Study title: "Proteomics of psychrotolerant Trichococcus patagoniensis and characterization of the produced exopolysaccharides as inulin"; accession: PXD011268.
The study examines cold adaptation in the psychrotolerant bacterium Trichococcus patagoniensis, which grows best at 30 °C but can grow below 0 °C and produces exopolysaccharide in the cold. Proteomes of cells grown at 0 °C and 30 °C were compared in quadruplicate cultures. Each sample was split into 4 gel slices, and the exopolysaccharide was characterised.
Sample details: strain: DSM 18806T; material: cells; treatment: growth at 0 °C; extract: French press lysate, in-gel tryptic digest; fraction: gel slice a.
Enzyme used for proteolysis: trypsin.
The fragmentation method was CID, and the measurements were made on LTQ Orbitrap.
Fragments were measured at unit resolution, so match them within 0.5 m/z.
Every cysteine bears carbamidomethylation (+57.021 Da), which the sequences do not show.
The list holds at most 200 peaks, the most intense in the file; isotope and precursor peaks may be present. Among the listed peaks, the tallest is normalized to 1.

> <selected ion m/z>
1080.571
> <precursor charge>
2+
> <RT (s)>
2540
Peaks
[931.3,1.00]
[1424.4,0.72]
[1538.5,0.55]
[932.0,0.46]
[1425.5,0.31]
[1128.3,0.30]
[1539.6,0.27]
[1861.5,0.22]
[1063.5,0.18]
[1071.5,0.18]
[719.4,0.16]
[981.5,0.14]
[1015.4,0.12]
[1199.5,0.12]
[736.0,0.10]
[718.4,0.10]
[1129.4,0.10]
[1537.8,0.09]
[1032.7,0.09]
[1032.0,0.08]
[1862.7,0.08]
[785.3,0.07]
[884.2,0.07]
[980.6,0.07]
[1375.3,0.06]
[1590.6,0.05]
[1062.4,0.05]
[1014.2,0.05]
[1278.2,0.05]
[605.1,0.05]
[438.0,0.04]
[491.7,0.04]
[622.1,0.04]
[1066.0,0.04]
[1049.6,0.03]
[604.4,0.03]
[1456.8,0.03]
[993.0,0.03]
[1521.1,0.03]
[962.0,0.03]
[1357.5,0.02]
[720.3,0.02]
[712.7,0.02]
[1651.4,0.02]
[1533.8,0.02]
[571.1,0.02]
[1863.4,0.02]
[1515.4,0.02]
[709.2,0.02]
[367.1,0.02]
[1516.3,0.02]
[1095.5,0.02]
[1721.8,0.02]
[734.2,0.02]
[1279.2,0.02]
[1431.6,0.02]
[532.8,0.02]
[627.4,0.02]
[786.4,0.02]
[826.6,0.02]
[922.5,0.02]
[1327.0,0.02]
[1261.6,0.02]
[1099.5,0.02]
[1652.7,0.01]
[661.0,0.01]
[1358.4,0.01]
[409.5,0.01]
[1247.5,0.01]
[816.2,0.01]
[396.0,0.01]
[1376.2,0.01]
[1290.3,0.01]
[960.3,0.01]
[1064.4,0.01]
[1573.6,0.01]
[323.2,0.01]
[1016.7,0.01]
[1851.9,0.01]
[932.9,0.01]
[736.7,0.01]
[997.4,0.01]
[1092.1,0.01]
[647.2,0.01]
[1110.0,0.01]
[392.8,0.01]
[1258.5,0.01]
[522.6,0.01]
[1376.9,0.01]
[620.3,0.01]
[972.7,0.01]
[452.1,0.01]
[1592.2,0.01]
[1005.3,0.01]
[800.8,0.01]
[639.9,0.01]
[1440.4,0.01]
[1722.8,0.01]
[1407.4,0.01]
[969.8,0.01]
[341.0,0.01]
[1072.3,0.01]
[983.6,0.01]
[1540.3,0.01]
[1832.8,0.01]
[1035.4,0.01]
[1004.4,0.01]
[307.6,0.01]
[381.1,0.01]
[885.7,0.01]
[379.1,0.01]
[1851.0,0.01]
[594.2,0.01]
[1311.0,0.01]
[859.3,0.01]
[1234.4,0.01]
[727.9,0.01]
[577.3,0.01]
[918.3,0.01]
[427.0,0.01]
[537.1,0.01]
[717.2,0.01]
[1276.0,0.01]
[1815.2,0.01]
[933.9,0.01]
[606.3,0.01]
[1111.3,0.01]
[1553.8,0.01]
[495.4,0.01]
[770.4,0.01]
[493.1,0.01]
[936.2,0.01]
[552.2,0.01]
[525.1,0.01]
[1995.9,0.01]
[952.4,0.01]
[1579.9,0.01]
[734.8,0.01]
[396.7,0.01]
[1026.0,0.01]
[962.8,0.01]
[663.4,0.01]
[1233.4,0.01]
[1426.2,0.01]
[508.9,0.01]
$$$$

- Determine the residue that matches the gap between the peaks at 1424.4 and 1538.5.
  The observed gap, 114.1, agrees with the residue mass of asparagine (N), 114.0.

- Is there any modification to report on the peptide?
  Modifications to report: none.

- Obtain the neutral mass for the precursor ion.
  2159.127 Da; that is (m/z − 1.00728) times 2.

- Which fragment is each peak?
  785.3: y7+
884.2: y8+ +V
1128.3: y10+ +PF
1199.5: y11+ +A
1424.4: y13+ +PQ
712.7: y13++
1538.5: y14+ +N
1651.4: y15+ +I
1861.5: y17+ +PL
931.3: y17++
981.5: y18++ +V
622.1: b6+
736.0: b7+ +N
1375.3: b13+
1533.8: b15+ +GT
1590.6: b16+ +G
605.1: b6-NH3+
718.4: b7-H2O+
719.4: b7-NH3+
1015.4: b10-NH3+
1357.5: b13-H2O+
1071.5: p-H2O++
720.3: b7-NH3+ isotope
786.4: y7+ isotope
1358.4: b13-H2O+ isotope
1376.2: b13+ isotope
1425.5: y13+ isotope
1539.6: y14+ isotope
1862.7: y17+ isotope

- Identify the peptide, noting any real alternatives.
  QAVPLINPQAPFVGTGMEYK (confident, 99%)

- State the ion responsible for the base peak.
  Peak m/z 931.3 -> y17++: the last 17 residues (PLINPQAPFVGTGMEYK), charge 2+.

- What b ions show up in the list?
  b6, b7, b13, b15 and b16.

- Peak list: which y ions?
  y7, y8, y10, y11, y13, y14, y15, y17 and y18.

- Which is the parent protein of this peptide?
  DNA-directed RNA polymerase subunit beta (rpoB, A0A2T5IJE2), residues 650 to 669.